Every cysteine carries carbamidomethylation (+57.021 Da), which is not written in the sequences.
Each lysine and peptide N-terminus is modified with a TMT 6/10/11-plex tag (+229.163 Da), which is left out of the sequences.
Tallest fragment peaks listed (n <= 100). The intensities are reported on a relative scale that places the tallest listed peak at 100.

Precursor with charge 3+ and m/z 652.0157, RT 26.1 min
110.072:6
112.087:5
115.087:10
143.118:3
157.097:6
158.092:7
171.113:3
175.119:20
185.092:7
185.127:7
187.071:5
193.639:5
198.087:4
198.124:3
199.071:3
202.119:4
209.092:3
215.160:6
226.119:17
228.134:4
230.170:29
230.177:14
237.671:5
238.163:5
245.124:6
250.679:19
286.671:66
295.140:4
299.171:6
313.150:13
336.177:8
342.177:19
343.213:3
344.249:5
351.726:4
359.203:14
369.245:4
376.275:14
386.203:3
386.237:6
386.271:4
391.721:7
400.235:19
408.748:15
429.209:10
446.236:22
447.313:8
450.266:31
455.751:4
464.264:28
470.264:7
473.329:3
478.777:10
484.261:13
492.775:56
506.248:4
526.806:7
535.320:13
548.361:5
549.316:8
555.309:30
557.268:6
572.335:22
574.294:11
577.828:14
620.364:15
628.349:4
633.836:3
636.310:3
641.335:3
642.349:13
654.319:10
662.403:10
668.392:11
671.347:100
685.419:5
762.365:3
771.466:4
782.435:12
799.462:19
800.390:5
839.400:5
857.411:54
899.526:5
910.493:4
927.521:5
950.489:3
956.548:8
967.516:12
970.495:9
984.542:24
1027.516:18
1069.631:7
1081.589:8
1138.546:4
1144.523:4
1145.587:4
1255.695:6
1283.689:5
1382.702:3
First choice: RADLNQGIGEPQSPSR (0.99)
Mods: only the fixed ones
Chemical formula: C78[13C]4H137N26[15N]O28
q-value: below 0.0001
Source protein: EF-hand domain-containing protein D2 (EFHD2, Q96C19)
Species: Homo sapiens
Measured neutral mass: 1953.025 Da
Residues whose order the peaks leave open: A2-D3, P14-S15
Peak annotations: 112.09 imm R-NH3, 143.12 internal-GI-CO, 157.10 internal-SP-CO, 158.09 y1-NH3, 171.11 internal-GI, 175.12 y1, 185.09 internal-SP, 187.07 internal-AD, 193.64 b1(2+), 198.12 internal-PQ-CO, 226.12 internal-PQ, 228.13 internal-LN, 230.17 tag ion, 245.12 y2-NH3, 286.67 b3(2+), 295.14 internal-PQS-H2O, 299.17 internal-QGI, 313.15 internal-PQS, 336.18 y6(2+), 342.18 y3-NH3, 343.21 b4(2+), 359.20 y3, 386.27 b1, 391.72 b5-NH3(2+), 400.24 b5(2+), 429.21 y8(2+), 446.24 y4, 455.75 b6-NH3(2+), 464.26 b6(2+), 484.26 b7-NH3(2+), 492.78 b7(2+), 549.32 b8(2+), 555.31 b3-NH3, 557.27 y5-NH3, 572.34 b3, 574.29 y5, 577.83 b9(2+), 633.84 b10-NH3(2+), 642.35 b10(2+), 654.32 y6-NH3, 668.39 b4-NH3, 671.35 y6, 685.42 b4, 771.47 a5, 782.44 b5-NH3, 799.46 b5, 800.39 y7, 839.40 y8-H2O, 857.41 y8, 899.53 a6, 910.49 b6-NH3, 927.52 b6, 956.55 a7, 967.52 b7-NH3, 970.50 y9, 984.54 b7, 1027.52 y10, 1138.55 y11-NH3, 1255.70 a10, 1283.69 b10, 1382.70 y13

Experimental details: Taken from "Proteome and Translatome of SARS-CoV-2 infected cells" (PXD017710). The biological source of the sample is Homo sapiens. Sample conditions: run type: fraction series; material: cells; fraction: 3. Protein digestion was performed with trypsin. Instrument = Q Exactive HF; fragmentation = HCD.